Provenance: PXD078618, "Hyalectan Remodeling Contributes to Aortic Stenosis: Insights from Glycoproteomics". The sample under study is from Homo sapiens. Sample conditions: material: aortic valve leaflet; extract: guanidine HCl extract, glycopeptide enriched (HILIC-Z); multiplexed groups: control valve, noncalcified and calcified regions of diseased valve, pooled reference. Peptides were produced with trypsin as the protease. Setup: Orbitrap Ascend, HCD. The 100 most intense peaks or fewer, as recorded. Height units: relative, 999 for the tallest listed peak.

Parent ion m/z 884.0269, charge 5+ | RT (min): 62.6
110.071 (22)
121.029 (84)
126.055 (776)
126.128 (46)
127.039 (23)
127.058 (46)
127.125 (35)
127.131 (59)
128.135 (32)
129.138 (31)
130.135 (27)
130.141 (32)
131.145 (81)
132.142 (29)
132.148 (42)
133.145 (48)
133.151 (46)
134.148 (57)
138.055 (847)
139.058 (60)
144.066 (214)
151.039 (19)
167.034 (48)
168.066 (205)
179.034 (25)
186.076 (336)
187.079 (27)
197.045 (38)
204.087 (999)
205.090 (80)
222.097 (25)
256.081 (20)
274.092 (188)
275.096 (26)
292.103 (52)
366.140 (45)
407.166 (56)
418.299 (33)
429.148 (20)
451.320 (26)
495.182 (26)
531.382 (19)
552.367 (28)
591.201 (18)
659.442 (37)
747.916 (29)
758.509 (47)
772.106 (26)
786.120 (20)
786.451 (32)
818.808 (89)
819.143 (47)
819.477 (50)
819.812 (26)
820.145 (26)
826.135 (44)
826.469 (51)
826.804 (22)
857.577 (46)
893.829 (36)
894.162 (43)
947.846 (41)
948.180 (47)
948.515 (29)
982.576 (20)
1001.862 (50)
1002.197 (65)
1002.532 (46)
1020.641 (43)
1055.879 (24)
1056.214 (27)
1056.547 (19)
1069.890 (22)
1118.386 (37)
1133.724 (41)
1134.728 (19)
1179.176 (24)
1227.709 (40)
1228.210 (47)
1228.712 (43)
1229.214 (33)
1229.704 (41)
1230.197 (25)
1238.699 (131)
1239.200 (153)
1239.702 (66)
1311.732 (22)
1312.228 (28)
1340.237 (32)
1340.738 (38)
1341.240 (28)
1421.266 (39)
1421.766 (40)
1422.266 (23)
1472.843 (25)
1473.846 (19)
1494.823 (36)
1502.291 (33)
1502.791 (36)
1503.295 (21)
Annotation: none
What it could be: unknown
Observed mass: 4415.098 Da